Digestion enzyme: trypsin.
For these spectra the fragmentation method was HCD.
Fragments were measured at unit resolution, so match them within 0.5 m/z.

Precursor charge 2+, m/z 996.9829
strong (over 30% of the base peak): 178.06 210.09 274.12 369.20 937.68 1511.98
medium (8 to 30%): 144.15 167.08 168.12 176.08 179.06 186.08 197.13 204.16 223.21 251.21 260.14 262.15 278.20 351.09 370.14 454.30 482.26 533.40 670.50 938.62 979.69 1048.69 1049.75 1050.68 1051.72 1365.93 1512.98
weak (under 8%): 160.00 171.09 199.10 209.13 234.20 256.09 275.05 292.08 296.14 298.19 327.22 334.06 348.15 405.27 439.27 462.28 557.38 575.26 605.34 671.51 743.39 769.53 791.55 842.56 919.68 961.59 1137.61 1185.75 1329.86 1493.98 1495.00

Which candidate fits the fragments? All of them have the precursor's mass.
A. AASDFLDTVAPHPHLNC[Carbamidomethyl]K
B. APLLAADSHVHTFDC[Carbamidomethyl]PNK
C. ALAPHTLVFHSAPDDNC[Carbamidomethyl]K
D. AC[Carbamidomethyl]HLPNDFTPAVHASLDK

D fits best. The matched b and y ions number 3 for A, 2 for B, 3 for C and 11 for D.

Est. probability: 99%
Fragment annotation: 204.16 = a2, 262.15 = y2, 351.09 = b3-18, 369.20 = b3, 370.14 = b3 13C, 454.30 = a4, 462.28 = y4, 482.26 = b4, 533.40 = y5, 670.50 = y6, 671.51 = y6 13C, 769.53 = y7, 791.55 = b7-17, 919.68 = y9-18, 937.68 = y9, 961.59 = y17^2, 1185.75 = y11, 1493.98 = y14-18, 1511.98 = y14, 1512.98 = y14 13C